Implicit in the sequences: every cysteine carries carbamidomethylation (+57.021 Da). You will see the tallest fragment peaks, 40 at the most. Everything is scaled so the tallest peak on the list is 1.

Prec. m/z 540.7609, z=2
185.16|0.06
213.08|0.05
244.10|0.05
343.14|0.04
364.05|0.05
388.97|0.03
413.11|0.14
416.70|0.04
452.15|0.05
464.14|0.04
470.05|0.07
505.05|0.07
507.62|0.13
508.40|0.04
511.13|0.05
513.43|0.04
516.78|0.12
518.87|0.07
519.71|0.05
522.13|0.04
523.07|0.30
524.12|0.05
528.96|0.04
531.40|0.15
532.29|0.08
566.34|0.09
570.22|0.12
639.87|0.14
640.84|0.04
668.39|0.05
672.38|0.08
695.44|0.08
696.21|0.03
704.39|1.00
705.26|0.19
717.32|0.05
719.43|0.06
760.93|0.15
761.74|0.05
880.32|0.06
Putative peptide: AEM(+31.99)FPAQVR
Estimated confidence: weak, 40%
Observed mass: 1079.507 Da
Peak labels: 364.05 b3, 511.13 b4, 531.40 precursor-H2O++, 570.22 y5, 717.32 y6, 880.32 y7

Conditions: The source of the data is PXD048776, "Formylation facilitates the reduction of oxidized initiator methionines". Sample origin: Escherichia coli. Sample details: method: C18 nanoLC, Orbitrap Fusion Lumos, positive mode, DDA CID. Proteolytic enzyme: trypsin. Fragmentation by CID. Expect fragment mass errors of up to 0.5 m/z.